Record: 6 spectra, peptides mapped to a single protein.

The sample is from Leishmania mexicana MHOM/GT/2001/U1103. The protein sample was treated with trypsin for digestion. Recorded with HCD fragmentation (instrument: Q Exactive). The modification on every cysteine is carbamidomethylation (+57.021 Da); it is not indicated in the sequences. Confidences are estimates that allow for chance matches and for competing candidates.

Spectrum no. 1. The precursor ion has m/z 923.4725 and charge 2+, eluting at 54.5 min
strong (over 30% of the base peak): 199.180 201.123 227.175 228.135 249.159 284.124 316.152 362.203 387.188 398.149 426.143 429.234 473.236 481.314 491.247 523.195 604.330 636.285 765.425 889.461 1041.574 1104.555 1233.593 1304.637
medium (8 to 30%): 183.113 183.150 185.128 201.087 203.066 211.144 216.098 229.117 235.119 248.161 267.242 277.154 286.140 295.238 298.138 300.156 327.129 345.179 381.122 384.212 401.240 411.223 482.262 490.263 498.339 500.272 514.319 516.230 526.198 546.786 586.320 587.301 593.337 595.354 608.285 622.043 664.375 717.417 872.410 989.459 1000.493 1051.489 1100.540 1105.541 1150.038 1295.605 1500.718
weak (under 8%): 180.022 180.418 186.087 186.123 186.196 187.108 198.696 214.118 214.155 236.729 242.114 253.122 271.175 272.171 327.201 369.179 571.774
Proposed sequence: LLSDLAESQGDLLENTK, probability 0.99
What each peak is: 199.180 (a2+), 316.152 (internal LSD), 227.175 (b2+), 491.247 (y4+), 1104.555 (y10+), 889.461 (y8+), 429.234 (b4+), 604.330 (y5+), 362.203 (y3+), 1304.637 (y12+), 473.236 (y4-H2O+), 1233.593 (y11+), 387.188 (internal SDLA), 717.417 (y6+), 248.161 (y2+), 586.320 (y5-H2O+), 587.301 (y5-NH3+), 1000.493 (y9-NH3+), 300.156 (internal DLA), 401.240 (a4+), 298.138 (internal LSD-H2O), 286.140 (internal GDL), 411.223 (b4-H2O+), 345.179 (y3-NH3+)

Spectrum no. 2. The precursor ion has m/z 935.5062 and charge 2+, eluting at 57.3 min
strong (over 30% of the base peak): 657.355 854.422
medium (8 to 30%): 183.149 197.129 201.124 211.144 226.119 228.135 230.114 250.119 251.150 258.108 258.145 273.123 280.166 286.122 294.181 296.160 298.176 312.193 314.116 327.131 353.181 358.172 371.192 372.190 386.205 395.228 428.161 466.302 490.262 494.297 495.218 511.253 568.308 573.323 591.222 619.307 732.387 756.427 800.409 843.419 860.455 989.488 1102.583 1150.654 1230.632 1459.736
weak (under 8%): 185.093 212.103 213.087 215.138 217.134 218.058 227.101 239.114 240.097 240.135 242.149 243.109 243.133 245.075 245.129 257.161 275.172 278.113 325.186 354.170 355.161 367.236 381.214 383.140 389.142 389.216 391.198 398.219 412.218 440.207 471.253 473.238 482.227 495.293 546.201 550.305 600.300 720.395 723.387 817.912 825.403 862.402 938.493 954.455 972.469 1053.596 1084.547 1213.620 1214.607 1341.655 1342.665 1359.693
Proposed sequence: ISPLTQQLEQLETNQK, probability 0.90
What each peak is: 490.262 (y4+), 494.297 (b5-H2O+), 619.307 (y5+), 1102.583 (y9+), 312.193 (internal PLT), 989.488 (y8+), 860.455 (y7+), 294.181 (internal PLT-H2O), 732.387 (y6+), 371.192 (internal QLE), 298.176 (b3+), 258.145 (y2-NH3+), 280.166 (b3-H2O+), 358.172 (internal TQQ), 1459.736 (y12+), 568.308 (internal PLTQQ), 1230.632 (y10+), 353.181 (internal QLE-H2O), 843.419 (y7-NH3+), 201.124 (b2+), 372.190 (y3-NH3+), 1342.665 (y11-NH3+ iso1), 275.172 (y2+), 389.216 (y3+), 1341.655 (y11-NH3+), 1213.620 (y10-NH3+), 1084.547 (y9-H2O+), 473.238 (y4-NH3+), 257.161 (y2-H2O+), 972.469 (y8-NH3+), 471.253 (internal LTQQ)

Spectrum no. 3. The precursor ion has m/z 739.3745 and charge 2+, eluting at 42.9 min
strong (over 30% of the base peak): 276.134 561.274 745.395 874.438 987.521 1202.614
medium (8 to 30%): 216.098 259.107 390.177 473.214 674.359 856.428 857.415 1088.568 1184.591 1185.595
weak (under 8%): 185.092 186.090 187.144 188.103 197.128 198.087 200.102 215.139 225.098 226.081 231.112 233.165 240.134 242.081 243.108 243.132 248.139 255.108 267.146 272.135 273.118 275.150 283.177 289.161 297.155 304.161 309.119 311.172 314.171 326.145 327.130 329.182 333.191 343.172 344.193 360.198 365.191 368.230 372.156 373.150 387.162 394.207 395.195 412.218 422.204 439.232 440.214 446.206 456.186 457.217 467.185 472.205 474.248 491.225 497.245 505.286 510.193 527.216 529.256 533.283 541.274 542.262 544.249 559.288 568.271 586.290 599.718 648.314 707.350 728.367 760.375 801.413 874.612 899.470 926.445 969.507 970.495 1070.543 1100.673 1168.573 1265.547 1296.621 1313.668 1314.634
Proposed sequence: FQNTIEALSNANR, probability 0.99
What each peak is: 874.438 (y8+), 1202.614 (y11+), 745.395 (y7+), 276.134 (b2+), 987.521 (y9+), 561.274 (y5+), 1088.568 (y10+), 674.359 (y6+), 259.107 (b2-NH3+), 1185.595 (y11-NH3+), 216.098 (internal NT), 473.214 (b4-H2O+), 856.428 (y8-H2O+), 1184.591 (y11-H2O+), 857.415 (y8-NH3+), 390.177 (b3+), 198.087 (internal NT-H2O), 360.198 (y3+), 272.135 (y2-NH3+), 491.225 (b4+), 311.172 (internal NTI-H2O), 544.249 (y5-NH3+), 243.108 (internal QN), 457.217 (y4-NH3+), 970.495 (y9-NH3+), 728.367 (y7-NH3+), 215.139 (internal TI), 314.171 (internal IEA), 243.132 (internal IE), 373.150 (b3-NH3+), 289.161 (y2+), 273.118 (internal SNA), 255.108 (internal SNA-H2O), 188.103 (internal NT-CO), 329.182 (internal NTI), 248.139 (a2+), 187.144 (internal TI-CO), 343.172 (y3-NH3+), 387.162 (internal SNAN), 197.128 (internal TI-H2O), 899.470 (b8-H2O+), 969.507 (y9-H2O+)

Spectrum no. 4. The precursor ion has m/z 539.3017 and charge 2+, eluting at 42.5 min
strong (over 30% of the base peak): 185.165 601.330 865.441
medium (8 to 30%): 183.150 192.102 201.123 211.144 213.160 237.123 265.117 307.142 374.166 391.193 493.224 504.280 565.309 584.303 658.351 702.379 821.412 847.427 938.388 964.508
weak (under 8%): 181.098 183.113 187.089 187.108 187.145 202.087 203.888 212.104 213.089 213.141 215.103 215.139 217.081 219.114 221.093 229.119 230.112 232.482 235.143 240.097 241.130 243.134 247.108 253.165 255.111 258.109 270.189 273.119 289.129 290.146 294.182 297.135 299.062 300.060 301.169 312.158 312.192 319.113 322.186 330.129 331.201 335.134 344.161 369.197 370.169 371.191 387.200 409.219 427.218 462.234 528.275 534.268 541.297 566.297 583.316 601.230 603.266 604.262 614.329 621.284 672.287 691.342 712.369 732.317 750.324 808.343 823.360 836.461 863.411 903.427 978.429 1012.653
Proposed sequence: LVYTPLTDR, probability 0.99
What each peak is: 865.441 (y7+), 601.330 (y5+), 185.165 (a2+), 213.160 (b2+), 702.379 (y6+), 391.193 (y3+), 237.123 (internal YT-CO), 584.303 (y5-NH3+), 504.280 (y4+), 847.427 (y7-H2O+), 265.117 (internal YT), 964.508 (y8+), 374.166 (y3-NH3+), 183.150 (internal PL-CO), 211.144 (internal PL), 427.218 (internal PLTD), 301.169 (y5++), 312.192 (internal TPL), 215.139 (internal LT), 217.081 (internal TD), 273.119 (y2-NH3+), 290.146 (y2+), 583.316 (y5-H2O+), 294.182 (internal TPL-H2O), 247.108 (internal YT-H2O), 187.145 (internal LT-CO)

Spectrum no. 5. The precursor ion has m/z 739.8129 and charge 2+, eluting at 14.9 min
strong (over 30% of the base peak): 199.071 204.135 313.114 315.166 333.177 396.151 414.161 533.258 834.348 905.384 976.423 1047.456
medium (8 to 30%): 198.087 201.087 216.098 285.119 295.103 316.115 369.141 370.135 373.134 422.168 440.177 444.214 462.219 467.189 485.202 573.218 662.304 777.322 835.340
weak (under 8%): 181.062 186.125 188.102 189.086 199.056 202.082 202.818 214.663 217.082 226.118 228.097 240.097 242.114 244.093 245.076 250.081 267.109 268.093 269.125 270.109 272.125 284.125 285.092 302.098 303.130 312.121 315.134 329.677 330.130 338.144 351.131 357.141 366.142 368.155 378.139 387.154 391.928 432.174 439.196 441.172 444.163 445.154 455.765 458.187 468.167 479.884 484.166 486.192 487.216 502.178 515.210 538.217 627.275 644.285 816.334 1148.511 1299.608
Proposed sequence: ESNTAAAGDEAEEGK, probability 0.99
What each peak is: 976.423 (y10+), 905.384 (y9+), 834.348 (y8+), 414.161 (b4-H2O+), 1047.456 (y11+), 315.166 (y3-H2O+), 333.177 (y3+), 204.135 (y2+), 533.258 (y5+), 313.114 (b3-H2O+), 199.071 (b2-H2O+), 216.098 (internal NT), 462.219 (y4+), 662.304 (y6+), 485.202 (b5-H2O+), 201.087 (internal EA), 198.087 (internal NT-H2O), 373.134 (internal AGDE), 444.214 (y4-H2O+), 316.115 (internal DEA), 777.322 (y7+), 302.098 (internal GDE), 244.093 (internal AGD), 330.130 (internal EAE), 245.076 (internal DE), 202.082 (internal SN), 644.285 (y6-H2O+), 186.125 (y2-H2O+), 217.082 (b2+), 1148.511 (y12+), 312.121 (internal EAE-H2O), 432.174 (b4+), 303.130 (a3+), 188.102 (internal NT-CO), 387.154 (internal AEEG), 816.334 (y8-H2O+), 627.275 (b7-H2O+), 445.154 (internal DEAE), 189.086 (a2+)

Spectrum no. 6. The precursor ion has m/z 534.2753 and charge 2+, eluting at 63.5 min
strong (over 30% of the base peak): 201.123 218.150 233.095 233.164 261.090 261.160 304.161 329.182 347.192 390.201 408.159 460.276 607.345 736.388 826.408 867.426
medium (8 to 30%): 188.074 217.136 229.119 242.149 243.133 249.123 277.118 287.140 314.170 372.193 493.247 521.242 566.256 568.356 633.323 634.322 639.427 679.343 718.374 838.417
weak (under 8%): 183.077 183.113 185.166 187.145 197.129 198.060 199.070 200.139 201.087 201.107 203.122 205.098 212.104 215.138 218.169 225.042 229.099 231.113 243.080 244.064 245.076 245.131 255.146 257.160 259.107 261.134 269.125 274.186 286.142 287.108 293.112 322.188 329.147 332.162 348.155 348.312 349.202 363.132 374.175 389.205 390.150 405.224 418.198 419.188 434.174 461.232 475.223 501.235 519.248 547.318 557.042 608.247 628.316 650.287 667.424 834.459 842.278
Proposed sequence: SLMEFLEAK, probability 0.99
What each peak is: 201.123 (b2+), 408.159 (internal MEF), 329.182 (y3-H2O+), 218.150 (y2+), 867.426 (y7+), 607.345 (y5+), 736.388 (y6+), 390.201 (internal EFL), 460.276 (y4+), 347.192 (y3+), 372.193 (internal EFL-H2O), 718.374 (y6-H2O+), 521.242 (internal LMEF), 314.170 (internal LEA), 200.139 (y2-H2O+), 390.150 (internal MEF-H2O), 374.175 (internal LME), 332.162 (b3+), 183.113 (b2-H2O+)

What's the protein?
Cytoplasmic dynein 2 heavy chain 1 (LMXM_27_1750, E9AZ75).